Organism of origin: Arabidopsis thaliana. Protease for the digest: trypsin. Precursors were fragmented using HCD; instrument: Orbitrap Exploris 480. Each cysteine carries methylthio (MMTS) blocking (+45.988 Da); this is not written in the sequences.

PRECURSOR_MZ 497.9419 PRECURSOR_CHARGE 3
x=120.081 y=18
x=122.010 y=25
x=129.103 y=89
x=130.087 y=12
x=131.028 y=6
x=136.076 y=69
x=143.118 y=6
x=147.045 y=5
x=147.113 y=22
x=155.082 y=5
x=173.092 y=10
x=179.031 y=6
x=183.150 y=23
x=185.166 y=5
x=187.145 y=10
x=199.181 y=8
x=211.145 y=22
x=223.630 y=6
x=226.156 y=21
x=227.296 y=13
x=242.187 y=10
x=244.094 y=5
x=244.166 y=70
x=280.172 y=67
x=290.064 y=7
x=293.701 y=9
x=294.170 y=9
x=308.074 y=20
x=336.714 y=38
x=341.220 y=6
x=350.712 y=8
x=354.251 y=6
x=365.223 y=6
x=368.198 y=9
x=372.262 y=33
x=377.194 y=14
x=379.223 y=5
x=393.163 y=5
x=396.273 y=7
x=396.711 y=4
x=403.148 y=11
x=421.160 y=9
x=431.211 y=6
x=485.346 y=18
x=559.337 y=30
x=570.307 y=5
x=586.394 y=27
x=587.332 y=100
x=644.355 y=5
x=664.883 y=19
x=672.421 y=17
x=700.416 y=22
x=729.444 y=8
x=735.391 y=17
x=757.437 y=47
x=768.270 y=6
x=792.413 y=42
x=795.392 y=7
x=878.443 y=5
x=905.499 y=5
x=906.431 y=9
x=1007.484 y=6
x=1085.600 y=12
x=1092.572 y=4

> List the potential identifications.
YGRPLLGCTIKPK [0.99]

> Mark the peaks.
587.332 is b5 | 129.103 is y1-H2O | 244.166 is y2 | 136.076 is immonium Y | 757.437 is b7 | 792.413 is y7 | 372.262 is y3 | 559.337 is a5 | 586.394 is y5 | 183.150 is internal PL-CO | 211.145 is internal PL | 700.416 is b6 | 147.113 is y1 | 226.156 is y2-H2O | 308.074 is internal GCT | 664.883 is y12^2 | 485.346 is y4 | 672.421 is a6 | 735.391 is y6 | 377.194 is b3 | 130.087 is y1-NH3 | 242.187 is internal IK | 421.160 is internal LGCT | 293.701 is y5^2 | 368.198 is y6^2 | 906.431 is b8 | 294.170 is b5^2 | 729.444 is a7 | 350.712 is b6^2 | 290.064 is internal GCT-H2O | 1007.484 is b9 | 354.251 is y3-H2O | 905.499 is y8 | 379.223 is b7^2 | 570.307 is b5-NH3 | 878.443 is a8 | 396.711 is y7^2